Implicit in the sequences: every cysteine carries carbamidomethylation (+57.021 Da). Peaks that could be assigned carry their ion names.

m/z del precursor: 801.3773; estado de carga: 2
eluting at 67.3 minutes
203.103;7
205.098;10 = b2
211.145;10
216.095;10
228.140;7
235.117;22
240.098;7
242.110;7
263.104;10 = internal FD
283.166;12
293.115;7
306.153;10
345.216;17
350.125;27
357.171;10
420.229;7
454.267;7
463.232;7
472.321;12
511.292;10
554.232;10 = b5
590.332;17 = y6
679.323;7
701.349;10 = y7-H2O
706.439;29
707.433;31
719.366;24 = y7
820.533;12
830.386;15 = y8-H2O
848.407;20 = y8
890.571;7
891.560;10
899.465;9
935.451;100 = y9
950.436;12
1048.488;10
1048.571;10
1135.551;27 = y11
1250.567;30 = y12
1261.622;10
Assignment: GFFDSLSEETGSGLR (confidence 99%)
Mods: none | Formula: C69H104N18O26 | Theoretical neutral mass: 1600.7369 Da | Error: +2.0 ppm | Bonds covered: 8 of 14 | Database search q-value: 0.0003 | Neutral mass: 1600.740 Da | Residues the ladder does not order: G1-F2, T10-R15

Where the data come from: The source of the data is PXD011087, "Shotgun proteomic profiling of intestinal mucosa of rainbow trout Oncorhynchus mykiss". Taxonomy: Oncorhynchus mykiss. Recorded for this sample: material: posterior intestinal mucosa; treatment: Yersinia ruckeri biotype 2 (A7959-11) bath exposure; time: 3 days post exposure; extract: FASP tryptic digest. Proteins were digested with trypsin. Mass spectrometer: TripleTOF 5600.